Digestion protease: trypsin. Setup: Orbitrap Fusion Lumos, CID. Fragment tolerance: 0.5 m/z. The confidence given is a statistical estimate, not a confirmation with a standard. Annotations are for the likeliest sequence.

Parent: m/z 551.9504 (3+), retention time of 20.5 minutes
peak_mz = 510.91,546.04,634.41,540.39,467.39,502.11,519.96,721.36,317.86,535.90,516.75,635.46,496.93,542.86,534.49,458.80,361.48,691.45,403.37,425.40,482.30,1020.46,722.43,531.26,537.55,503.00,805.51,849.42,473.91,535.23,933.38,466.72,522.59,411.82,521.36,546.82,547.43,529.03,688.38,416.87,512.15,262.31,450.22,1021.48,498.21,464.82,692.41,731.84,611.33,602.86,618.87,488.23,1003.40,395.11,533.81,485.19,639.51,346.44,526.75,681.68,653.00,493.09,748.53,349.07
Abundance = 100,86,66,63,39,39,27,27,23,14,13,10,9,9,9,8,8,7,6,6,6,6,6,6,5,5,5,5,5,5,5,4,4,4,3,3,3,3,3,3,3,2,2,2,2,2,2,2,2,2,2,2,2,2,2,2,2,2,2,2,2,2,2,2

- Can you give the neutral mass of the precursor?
  It is 1652.829 Da, since (m/z − 1.00728) × 3 gives that value.

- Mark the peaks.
  y2 (262.31) | y4 (450.22) | y6(2+) (317.86) | y7 (721.36) | y8 (849.42) | y8(2+) (425.40) | y9(2+) (482.30) | b2 (521.36) | b4 (691.45) | b5 (805.51) | b6 (933.38) | b6(2+) (467.39) | y10(2+) or b7(2+) (510.91) | b3 or y6 (634.41) | p-H2O(3+) (546.04) | b4 M+1 (692.41) | y7 M+1 (722.43)

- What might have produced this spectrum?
  [TMTpro]-SELGNQSPSTSSR
Reliability: high, 99%

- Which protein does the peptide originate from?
  Torsin-1A-interacting protein 1 (TOR1AIP1, Q5JTV8), residues 309 to 321.

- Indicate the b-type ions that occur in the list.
  b2, b4, b5 and b6.